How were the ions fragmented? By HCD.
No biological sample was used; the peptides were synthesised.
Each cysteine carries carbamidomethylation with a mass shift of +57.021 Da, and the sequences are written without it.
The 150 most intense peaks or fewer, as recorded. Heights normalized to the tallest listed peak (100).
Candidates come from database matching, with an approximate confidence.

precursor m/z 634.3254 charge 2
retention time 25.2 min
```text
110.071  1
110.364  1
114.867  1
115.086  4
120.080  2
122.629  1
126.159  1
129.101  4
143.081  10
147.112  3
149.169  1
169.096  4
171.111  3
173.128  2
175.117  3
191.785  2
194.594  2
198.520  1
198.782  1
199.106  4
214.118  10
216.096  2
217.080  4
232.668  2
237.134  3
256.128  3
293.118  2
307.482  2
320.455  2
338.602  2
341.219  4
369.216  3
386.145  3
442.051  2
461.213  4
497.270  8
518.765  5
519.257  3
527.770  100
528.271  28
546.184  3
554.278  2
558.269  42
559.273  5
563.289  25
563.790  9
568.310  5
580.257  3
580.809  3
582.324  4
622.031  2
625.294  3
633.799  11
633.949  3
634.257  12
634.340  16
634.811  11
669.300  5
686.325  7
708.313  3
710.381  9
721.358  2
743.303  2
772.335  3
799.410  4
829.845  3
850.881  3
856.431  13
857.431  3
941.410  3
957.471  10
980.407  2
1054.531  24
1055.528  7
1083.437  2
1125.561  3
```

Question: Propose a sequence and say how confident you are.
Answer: AAAPTGLQPPGCK - very high

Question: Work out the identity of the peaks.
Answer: 115.086 -> a2+, 129.101 -> y1-H2O+, 143.081 -> b2+, 147.112 -> y1+, 169.096 -> internal AP, 171.111 -> internal GL, 199.106 -> internal PT, 214.118 -> b3+, 256.128 -> internal PTG, 461.213 -> y4+, 497.270 -> internal PTGLQ, 518.765 -> y10-H2O++, 519.257 -> y10-NH3++, 527.770 -> y10++, 528.271 -> y10++ 13C, 554.278 -> y11-H2O++, 558.269 -> y5+, 559.273 -> y5+ 13C, 563.289 -> y11++, 563.790 -> y11++ 13C, 582.324 -> b7+, 669.300 -> y6-NH3+, 686.325 -> y6+, 710.381 -> b8+, 799.410 -> y7+, 856.431 -> y8+, 857.431 -> y8+ 13C, 957.471 -> y9+, 1054.531 -> y10+, 1055.528 -> y10+ 13C, 1125.561 -> y11+

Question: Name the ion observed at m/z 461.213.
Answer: The ion y4+ gives the peak at m/z 461.213; it corresponds to the last 4 residues (PGCK), charge 1+.

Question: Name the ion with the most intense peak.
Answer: The annotation at m/z 527.770 is y10++, which stands for the last 10 residues (PTGLQPPGCK), charge 2+.

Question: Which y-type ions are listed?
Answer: y1, y4, y5, y6, y7, y8, y9, y10 and y11.

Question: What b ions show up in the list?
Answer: b2, b3, b7 and b8.